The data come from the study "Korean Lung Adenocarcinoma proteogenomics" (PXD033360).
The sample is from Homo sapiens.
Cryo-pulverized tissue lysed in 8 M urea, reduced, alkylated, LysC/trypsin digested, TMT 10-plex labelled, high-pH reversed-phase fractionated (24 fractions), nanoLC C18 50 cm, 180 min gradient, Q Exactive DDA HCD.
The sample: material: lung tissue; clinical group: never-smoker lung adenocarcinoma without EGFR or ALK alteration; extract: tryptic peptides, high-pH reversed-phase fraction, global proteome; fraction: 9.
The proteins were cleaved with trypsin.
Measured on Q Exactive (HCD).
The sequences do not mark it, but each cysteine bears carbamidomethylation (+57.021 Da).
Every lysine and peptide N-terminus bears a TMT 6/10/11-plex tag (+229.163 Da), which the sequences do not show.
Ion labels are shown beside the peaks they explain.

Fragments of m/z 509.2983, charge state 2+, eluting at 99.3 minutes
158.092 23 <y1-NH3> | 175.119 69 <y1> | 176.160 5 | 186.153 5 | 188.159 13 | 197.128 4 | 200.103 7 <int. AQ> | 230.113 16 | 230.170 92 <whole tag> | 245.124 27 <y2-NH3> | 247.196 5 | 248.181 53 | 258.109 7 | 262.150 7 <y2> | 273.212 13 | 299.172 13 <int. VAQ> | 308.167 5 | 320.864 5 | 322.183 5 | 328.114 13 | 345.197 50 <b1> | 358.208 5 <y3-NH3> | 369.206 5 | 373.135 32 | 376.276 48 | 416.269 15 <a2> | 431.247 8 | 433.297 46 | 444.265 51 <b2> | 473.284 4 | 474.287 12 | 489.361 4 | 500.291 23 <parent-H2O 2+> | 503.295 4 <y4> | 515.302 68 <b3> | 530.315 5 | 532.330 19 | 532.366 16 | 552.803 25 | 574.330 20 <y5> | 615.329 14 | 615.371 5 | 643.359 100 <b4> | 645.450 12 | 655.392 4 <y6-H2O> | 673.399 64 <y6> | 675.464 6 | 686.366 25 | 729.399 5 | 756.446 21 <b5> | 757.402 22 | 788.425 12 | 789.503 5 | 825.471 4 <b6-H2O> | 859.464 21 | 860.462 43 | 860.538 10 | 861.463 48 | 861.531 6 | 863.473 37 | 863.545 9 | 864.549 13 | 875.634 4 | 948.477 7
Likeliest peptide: DVAQLSR
ID confidence: secure
Could also be: none in contention
Mass error: +0.3 ppm
Explained intensity: 50%
Bond coverage: 6 of 6
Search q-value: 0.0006
Source protein: Regulator of microtubule dynamics protein 1 (RMDN1, Q96DB5)
Protein positions: 127-133
Species: Homo sapiens
Order taken from the database: none